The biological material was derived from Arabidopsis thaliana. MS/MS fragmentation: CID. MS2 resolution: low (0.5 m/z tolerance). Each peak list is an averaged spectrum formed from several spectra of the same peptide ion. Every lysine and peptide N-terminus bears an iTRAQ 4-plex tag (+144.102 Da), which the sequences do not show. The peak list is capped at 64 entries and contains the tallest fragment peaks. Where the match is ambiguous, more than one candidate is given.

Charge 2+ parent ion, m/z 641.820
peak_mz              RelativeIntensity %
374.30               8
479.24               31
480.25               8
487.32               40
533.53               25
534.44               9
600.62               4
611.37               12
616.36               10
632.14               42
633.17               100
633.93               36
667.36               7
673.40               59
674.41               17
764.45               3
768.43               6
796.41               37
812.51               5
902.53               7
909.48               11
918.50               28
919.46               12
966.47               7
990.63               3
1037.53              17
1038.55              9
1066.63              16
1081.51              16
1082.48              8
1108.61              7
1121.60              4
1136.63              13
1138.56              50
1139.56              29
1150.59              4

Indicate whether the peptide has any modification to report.
No modification to report.

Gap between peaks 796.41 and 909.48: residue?
Peak-to-peak difference 113.07; matches leucine or isoleucine (L/I), residue mass 113.08.

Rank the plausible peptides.
GYNMGELGAAR (very strong, 99%)

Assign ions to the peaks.
m/z 374.30: y4
m/z 479.24: b3
m/z 480.25: b3 iso1
m/z 487.32: y5
m/z 616.36: y6
m/z 633.17: p-H2O++
m/z 667.36: b5
m/z 673.40: y7
m/z 674.41: y7 iso1
m/z 768.43: a6
m/z 796.41: b6
m/z 909.48: b7
m/z 918.50: y9
m/z 919.46: y9 iso1
m/z 966.47: b8
m/z 1037.53: b9
m/z 1038.55: b9 iso1
m/z 1081.51: y10
m/z 1082.48: y10 iso1
m/z 1108.61: b10

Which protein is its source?
Protein TOC75-3, chloroplastic (TOC75-3, Q9STE8), residues 725 to 735.

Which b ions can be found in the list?
b3, b5, b6, b7, b8, b9 and b10.